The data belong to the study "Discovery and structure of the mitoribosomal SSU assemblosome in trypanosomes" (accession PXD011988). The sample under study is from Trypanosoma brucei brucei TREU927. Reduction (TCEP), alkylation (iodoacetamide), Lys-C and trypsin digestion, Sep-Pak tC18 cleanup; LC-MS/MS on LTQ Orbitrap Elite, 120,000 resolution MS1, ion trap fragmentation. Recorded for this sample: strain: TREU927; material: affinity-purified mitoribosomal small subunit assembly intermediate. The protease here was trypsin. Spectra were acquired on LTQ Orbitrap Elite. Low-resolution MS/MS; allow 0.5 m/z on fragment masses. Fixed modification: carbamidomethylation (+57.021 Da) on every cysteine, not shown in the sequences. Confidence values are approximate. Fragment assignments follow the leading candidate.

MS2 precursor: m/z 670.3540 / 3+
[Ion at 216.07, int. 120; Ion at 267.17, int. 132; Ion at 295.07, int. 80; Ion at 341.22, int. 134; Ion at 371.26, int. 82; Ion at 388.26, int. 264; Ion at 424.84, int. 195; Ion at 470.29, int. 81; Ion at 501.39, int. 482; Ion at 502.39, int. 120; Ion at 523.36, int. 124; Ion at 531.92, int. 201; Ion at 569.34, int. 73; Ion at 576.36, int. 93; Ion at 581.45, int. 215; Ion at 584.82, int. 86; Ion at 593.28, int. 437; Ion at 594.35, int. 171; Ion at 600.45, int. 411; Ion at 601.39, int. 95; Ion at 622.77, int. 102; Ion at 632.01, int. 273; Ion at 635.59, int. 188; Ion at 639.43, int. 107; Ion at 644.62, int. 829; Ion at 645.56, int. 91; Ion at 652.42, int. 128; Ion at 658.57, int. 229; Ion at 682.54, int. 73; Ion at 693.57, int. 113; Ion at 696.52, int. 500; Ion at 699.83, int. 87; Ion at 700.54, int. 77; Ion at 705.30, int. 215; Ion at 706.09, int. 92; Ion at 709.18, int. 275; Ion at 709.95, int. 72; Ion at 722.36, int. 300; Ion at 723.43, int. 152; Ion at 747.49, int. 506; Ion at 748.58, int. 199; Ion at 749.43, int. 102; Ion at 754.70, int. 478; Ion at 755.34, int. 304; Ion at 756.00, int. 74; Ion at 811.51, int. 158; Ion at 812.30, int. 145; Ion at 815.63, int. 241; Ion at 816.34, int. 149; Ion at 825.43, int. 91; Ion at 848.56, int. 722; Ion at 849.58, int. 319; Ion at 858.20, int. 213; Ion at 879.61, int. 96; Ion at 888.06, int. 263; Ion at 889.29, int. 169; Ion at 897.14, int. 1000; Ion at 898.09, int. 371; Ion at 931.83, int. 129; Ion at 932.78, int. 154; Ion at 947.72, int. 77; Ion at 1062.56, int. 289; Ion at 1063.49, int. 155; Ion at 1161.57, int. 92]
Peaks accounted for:
388.26: y_3
501.39: y_4
600.45: y_5
747.49: y_6
848.56: y_7
424.84: y_7²⁺
947.72: y_8
644.62: y_11²⁺
709.18: y_12²⁺
858.20: y_15²⁺
295.07: b_2
593.28: b_5
722.36: b_6
1062.56: b_9
531.92: b_9²⁺
1161.57: b_10
581.45: b_10²⁺
632.01: b_11²⁺
754.70: b_13²⁺
811.51: b_14²⁺
371.26: y_3-NH3
635.59: y_11-H2O²⁺
696.52: b_12-H2O²⁺
267.17: a_2
705.30: b_6-NH3 or b_12²⁺
502.39: y_4 isotope
594.35: b_5 isotope
601.39: y_5 isotope
723.43: b_6 isotope
748.58: y_6 isotope
849.58: y_7 isotope
1063.49: b_9 isotope
Top hit: MYANIEPNEVTFVLQLK
Confidence: 0.99
Molecular formula: C92H145N21O27S
Theoretical neutral mass: 2008.0339 Da
Precursor mass error: +3.1 ppm
Bonds covered: 9 of 16